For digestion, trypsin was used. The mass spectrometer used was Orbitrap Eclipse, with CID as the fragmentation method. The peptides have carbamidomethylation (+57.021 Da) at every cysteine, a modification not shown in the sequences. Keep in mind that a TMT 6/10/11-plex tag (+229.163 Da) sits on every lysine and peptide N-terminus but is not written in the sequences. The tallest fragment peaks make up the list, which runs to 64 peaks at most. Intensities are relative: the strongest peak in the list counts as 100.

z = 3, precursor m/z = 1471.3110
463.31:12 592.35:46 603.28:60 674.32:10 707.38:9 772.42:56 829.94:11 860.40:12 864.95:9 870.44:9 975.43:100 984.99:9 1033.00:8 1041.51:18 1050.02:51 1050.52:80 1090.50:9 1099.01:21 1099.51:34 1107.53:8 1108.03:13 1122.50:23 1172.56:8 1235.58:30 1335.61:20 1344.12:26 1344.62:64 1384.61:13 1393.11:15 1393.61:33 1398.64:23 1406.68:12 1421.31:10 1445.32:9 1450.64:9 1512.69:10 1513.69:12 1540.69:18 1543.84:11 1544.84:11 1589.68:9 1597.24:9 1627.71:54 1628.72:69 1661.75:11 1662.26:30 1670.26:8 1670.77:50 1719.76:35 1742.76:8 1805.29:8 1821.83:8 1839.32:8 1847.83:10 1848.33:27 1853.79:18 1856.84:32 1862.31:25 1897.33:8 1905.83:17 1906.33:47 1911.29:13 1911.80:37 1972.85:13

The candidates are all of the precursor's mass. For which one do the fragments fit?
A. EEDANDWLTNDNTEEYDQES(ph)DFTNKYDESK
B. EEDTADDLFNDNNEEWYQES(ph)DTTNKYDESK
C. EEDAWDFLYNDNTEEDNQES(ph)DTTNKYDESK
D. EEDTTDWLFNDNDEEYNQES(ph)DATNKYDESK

Answer: C

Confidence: firm, 98%
Assigned peaks:
  463.31 y2+ +SK
  592.35 y3+ +E
  707.38 y4+ +D
  870.44 y5+ +Y
  1543.84 y9+
  772.42 y9++
  829.94 y10++ +D
  1099.01 y14++
  1393.11 y19++
  603.28 b3+ +EED
  674.32 b4+ +A
  860.40 b5+ +W
  975.43 b6+ +D
  1122.50 b7+ +F
  1235.58 b8+ +L
  1398.64 b9+ +Y
  1512.69 b10+ +N
  1627.71 b11+ +D
  1050.02 y14-H3PO4++
  1090.50 y14-NH3++
  1107.53 y15-H3PO4++
  1344.12 y19-H3PO4++
  1670.26 y24-H3PO4++
  1050.52 y14-H3PO4++ isotope
  1099.51 y14++ isotope
  1108.03 y15-H3PO4++ isotope
  1344.62 y19-H3PO4++ isotope
  1393.61 y19++ isotope
  1513.69 b10+ isotope
  1544.84 y9+ isotope
  1628.72 b11+ isotope